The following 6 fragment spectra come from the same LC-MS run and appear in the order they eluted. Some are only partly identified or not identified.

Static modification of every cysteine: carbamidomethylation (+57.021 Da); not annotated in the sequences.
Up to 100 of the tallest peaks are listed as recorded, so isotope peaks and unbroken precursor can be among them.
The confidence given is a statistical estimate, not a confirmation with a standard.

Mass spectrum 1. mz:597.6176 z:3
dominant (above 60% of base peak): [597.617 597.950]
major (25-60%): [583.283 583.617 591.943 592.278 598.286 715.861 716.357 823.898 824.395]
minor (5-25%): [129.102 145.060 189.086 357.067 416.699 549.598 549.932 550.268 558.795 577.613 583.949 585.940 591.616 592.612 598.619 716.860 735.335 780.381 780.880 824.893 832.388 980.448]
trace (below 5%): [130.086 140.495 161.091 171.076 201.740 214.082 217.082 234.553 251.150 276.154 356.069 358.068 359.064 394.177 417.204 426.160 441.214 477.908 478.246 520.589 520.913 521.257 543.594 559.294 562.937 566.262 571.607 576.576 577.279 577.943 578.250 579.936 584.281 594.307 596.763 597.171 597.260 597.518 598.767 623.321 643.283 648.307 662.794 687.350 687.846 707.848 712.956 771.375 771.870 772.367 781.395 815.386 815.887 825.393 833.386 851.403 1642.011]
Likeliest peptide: [+43.0058]-TSEGQERKPSGSSQNR, confident
Bonds covered: 9 of 15 | Protein match: Centromere protein C (CENPC, Q03188) | Taxon: Homo sapiens
Fragment annotation:
mz,ion
648.307,y6
735.335,y7
832.388,y8
416.699,y8++
558.795,y10++
623.321,y11++
687.350,y12++
715.861,y13++
780.381,y14++
520.589,y14+++
823.898,y15++
549.598,y15+++
145.060,b1
771.375,y14-H2O++
771.870,y14-NH3++
815.386,y15-NH3++
214.082,b2-H2O
591.616,p-H2O+++
591.943,p-NH3+++
597.617,p+++
189.086,internal SE-CO
217.082,internal SE
417.204,y8++ M+1
549.932,y15+++ M+1
550.268,y15+++ M+2
559.294,y10++ M+1
592.278,p-NH3+++ M+1
592.612,p-NH3+++ M+2
597.950,p+++ M+1
598.286,p+++ M+2
598.619,p+++ M+3
687.846,y12++ M+1
716.357,y13++ M+1
716.860,y13++ M+2
772.367,y14-NH3++ M+1
780.880,y14++ M+1
815.887,y15-NH3++ M+1
824.395,y15++ M+1
824.893,y15++ M+2
825.393,y15++ M+3
833.386,y8 M+1

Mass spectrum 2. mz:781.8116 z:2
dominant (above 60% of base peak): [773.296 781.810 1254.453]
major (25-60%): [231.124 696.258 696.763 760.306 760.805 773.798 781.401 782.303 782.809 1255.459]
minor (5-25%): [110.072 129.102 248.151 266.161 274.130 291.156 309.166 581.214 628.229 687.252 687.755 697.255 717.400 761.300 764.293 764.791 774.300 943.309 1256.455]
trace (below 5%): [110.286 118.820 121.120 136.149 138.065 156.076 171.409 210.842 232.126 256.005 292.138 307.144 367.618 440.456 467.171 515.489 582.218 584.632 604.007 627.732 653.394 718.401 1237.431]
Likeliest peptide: [+43.0058]-KHPDVSCDNCCK, confident
Bonds covered: 6 of 11 | Protein match: RecQ-like DNA helicase BLM (BLM, P54132) | Taxon: Homo sapiens
Fragment annotation:
mz,ion
307.144,y2
467.171,y3
581.214,y4
943.309,y7
1254.453,y10
627.732,y10++
696.258,y11++
309.166,b2
129.102,y1-H2O
1237.431,y10-NH3
687.252,y11-H2O++
291.156,b2-H2O
292.138,b2-NH3
773.296,p-NH3++
781.810,p++
110.072,imm H
582.218,y4 M+1
687.755,y11-H2O++ M+1
696.763,y11++ M+1
773.798,p-NH3++ M+1
774.300,p-NH3++ M+2
1255.459,y10 M+1
1256.455,y10 M+2

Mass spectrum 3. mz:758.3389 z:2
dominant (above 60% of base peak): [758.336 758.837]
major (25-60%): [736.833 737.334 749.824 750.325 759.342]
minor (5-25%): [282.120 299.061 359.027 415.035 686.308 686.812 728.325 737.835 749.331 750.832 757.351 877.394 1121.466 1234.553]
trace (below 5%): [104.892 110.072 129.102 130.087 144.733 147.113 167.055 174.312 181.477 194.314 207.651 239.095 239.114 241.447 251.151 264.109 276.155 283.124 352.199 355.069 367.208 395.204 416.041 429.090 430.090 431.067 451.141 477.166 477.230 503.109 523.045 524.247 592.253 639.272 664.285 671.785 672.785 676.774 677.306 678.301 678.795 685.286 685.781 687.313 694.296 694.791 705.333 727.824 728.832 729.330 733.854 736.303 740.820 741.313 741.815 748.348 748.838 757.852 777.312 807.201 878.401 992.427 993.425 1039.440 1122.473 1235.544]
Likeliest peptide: [+43.0058]-THLEDERDNSEK, confident
Bonds covered: 10 of 11 | Protein match: RecQ-like DNA helicase BLM (BLM, P54132) | Taxon: Homo sapiens
Fragment annotation:
mz,ion
147.113,y1
276.155,y2
477.230,y4
592.253,y5
748.348,y6
877.394,y7
992.427,y8
1121.466,y9
1234.553,y10
686.308,y11++
282.120,b2
395.204,b3
524.247,b4
639.272,b5
1039.440,b8
685.286,b11++
129.102,y1-H2O
130.087,y1-NH3
677.306,y11-H2O++
264.109,b2-H2O
676.774,b11-NH3++
367.208,a3
749.331,p-H2O++
749.824,p-NH3++
758.336,p++
251.151,internal HL
110.072,imm H
283.124,b2 M+1
686.812,y11++ M+1
687.313,y11++ M+2
750.325,p-NH3++ M+1
750.832,p-NH3++ M+2
758.837,p++ M+1
759.342,p++ M+2
878.401,y7 M+1
993.425,y8 M+1
1122.473,y9 M+1

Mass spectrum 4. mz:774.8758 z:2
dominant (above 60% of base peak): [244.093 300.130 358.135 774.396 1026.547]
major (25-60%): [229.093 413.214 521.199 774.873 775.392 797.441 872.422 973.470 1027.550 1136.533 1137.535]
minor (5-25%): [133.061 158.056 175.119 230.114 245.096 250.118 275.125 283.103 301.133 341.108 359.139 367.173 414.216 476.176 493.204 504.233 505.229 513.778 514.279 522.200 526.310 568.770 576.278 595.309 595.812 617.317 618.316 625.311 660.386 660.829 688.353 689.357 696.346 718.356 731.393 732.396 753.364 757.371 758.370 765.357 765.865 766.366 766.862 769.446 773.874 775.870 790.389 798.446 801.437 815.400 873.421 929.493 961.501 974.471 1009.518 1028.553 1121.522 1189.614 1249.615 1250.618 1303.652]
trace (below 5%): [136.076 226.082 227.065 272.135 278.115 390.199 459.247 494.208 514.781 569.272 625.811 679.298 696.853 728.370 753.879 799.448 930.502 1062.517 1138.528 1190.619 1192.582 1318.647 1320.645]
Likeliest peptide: [+43.0058]-NAALYTGSSDHTIR, confident
Bonds covered: 10 of 13 | Protein match: Zinc finger protein 106 (ZNF106, Q9H2Y7) | Taxon: Homo sapiens
Fragment annotation:
mz,ion
175.119,y1
526.310,y4
728.370,y6
815.400,y7
872.422,y8
973.470,y9
1136.533,y10
568.770,y10++
1249.615,y11
625.311,y11++
1320.645,y12
660.829,y12++
696.346,y13++
158.056,b1
229.093,b2
300.130,b3
413.214,b4
576.278,b5
283.103,b3-NH3
679.298,b13-NH3++
272.135,a3
765.865,p-H2O++
766.366,p-NH3++
774.873,p++
136.076,imm Y
301.133,b3 M+1
414.216,b4 M+1
569.272,y10++ M+1
625.811,y11++ M+1
696.853,y13++ M+1
766.862,p-NH3++ M+1
873.421,y8 M+1
974.471,y9 M+1
1137.535,y10 M+1
1250.618,y11 M+1

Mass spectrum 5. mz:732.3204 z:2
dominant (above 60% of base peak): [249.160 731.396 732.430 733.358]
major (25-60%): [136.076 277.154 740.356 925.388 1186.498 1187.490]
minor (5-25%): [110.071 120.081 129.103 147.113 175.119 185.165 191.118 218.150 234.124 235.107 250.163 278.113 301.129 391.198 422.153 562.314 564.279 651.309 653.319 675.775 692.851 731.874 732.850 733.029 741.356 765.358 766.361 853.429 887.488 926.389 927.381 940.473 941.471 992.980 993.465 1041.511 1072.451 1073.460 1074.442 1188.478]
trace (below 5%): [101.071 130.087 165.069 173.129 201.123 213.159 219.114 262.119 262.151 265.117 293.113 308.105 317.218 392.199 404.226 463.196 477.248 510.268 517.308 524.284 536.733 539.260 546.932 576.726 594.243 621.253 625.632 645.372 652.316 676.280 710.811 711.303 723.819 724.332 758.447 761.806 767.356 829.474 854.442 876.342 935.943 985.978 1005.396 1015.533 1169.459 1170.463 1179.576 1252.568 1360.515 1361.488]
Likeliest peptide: LYN[+0.9840]FCNSSCVAK, leaning / LYNFCNSSCVAK picked at isotope +1, doubtful
Protein match: Zinc finger MYM-type protein 2 (ZMYM2, Q9UBW7) | Taxon: Homo sapiens
Fragment annotation, assuming the first:
mz,ion
147.113,y1
218.150,y2
317.218,y3
477.248,y4
564.279,y5
651.309,y6
765.358,y7
925.388,y8
463.196,y8++
1072.451,y9
536.733,y9++
1187.490,y10
594.243,y10++
675.775,y11++
277.154,b2
129.103,y1-H2O
130.087,y1-NH3
201.123,y2-NH3
1169.459,y10-H2O
249.160,a2
308.105,internal FC
120.081,imm F
136.076,imm Y
250.163,a2 M+1
652.316,y6 M+1
676.280,y11++ M+1
766.361,y7 M+1
926.389,y8 M+1
1073.460,y9 M+1
1170.463,y10-H2O M+1

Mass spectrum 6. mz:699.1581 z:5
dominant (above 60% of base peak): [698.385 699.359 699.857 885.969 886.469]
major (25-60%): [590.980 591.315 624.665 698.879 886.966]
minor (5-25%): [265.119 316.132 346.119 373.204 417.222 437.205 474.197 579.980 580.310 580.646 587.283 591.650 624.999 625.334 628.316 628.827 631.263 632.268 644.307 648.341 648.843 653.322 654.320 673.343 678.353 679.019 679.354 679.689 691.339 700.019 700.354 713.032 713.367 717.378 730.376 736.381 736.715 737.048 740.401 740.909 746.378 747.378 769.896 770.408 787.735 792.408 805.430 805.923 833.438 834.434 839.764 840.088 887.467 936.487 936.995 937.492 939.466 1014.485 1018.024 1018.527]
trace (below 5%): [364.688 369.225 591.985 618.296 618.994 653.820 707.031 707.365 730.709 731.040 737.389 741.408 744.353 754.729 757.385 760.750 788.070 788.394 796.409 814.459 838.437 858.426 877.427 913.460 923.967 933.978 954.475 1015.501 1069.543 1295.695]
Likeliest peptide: SAWELGIEAGVTAATYTPGALHPHLAHYHAPPR, confident
Bonds covered: 12 of 32 | Protein match: E3 ubiquitin-protein ligase Arkadia (RNF111, Q6ZNA4) | Taxon: Homo sapiens
Fragment annotation:
mz,ion
369.225,y3
877.427,y7
1295.695,y11
648.341,y11++
885.969,y16++
590.980,y16+++
936.487,y17++
624.665,y17+++
1018.024,y18++
679.019,y18+++
736.381,y20+++
474.197,b4
587.283,b5
644.307,b6
757.385,b7
1014.485,b10
939.466,b9-H2O
437.205,internal ATYT
591.315,y16+++ M+1
591.650,y16+++ M+2
591.985,y16+++ M+3
624.999,y17+++ M+1
625.334,y17+++ M+2
648.843,y11++ M+1
679.354,y18+++ M+1
679.689,y18+++ M+2
736.715,y20+++ M+1
737.048,y20+++ M+2
737.389,y20+++ M+3
886.469,y16++ M+1
886.966,y16++ M+2
887.467,y16++ M+3
936.995,y17++ M+1
937.492,y17++ M+2
1018.527,y18++ M+1

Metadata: The sample analysed here came from Homo sapiens. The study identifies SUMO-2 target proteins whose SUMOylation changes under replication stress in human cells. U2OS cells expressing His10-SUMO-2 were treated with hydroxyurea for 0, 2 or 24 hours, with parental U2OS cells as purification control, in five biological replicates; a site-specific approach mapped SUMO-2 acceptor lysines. Sample details: strain: U2OS; treatment: hydroxyurea; time: 24 h; extract: His10-SUMO-2 conjugate purification (denaturing). Proteins were proteolysed with trypsin. Method used for fragmentation: HCD.